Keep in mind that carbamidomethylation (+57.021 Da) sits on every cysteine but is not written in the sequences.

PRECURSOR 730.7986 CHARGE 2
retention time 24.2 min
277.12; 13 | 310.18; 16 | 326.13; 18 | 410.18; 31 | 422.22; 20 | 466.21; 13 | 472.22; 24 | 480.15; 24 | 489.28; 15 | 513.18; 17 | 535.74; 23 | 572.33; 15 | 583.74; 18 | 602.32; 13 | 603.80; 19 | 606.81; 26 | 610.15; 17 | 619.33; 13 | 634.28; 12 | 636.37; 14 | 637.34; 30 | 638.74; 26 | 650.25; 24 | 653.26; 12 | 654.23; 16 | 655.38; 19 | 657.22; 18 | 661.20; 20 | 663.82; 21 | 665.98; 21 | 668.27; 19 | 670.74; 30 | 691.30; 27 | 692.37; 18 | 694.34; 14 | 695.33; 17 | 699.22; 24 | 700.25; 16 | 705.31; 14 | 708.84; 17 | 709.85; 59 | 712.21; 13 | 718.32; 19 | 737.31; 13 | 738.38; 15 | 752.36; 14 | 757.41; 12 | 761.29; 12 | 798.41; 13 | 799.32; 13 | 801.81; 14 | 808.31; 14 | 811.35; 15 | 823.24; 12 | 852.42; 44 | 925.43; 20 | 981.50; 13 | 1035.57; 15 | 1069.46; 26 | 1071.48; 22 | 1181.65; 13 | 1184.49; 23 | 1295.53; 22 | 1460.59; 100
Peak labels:
277.12,b2
310.18,y2
583.74,y10-H2O(2+)
852.42,y7
1069.46,y9
1184.49,y10
1295.53,y11-H2O
Top hit: FEDCGDTPQTYK (fairly confident, 90%)
Modifications: only the fixed ones
Calculated monoisotopic mass: 1459.5926 Da
Bonds covered: 4 of 11
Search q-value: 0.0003
Observed mass: 1459.583 Da

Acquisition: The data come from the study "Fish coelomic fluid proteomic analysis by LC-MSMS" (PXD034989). Digestion enzyme: trypsin. MS/MS acquired on timsTOF Pro.